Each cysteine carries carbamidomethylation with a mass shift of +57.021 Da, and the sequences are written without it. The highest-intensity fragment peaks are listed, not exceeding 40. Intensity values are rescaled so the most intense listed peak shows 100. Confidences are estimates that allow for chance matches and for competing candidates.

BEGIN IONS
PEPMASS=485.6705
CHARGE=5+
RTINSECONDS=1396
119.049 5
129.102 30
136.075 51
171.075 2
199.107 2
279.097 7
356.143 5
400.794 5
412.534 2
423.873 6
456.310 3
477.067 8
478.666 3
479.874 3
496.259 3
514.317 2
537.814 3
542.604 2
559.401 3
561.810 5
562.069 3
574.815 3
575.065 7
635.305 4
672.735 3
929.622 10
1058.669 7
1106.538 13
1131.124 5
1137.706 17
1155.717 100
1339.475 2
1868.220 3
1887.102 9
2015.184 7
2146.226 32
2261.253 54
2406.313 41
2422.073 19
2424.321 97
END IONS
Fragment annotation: 559.401 is y4; 400.794 is y6++; 929.622 is y7; 1058.669 is y8; 1155.717 is y9; 1887.102 is y15; 2015.184 is y16; 2146.226 is y17; 2261.253 is y18; 1131.124 is y18++; 279.097 is b2; 635.305 is b10++; 423.873 is b10+++; 129.102 is y1-H2O; 456.310 is y7-H2O++; 1137.706 is y9-H2O; 2424.321 is prec; 199.107 is int. TP; 356.143 is int. PEE; 136.075 is Imm-Y
Best match: YDMKVRKCSTPEEIKKRKK - 0.99
PTMs: only the fixed ones; Calculated mass: 2423.3141 Da; Mass error: +0.8 ppm; Explained intensity: 77%; Backbone bonds with an ion: 9 of 18; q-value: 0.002; Source protein: Destrin (Dstn, Q9R0P5); Species: Mus musculus; Observed mass: 2423.316 Da; Order not fixed by the main ion series: V5-T10, I14-K15, K16-K19

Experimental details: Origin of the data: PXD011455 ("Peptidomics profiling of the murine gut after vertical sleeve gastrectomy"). Sample from Mus musculus. Conditions of this sample: extract: 80% acetonitrile supernatant, HLB solid phase extraction, reduced and alkylated peptides. Enzyme field: none; sample not digested. Source instrument: Q Exactive.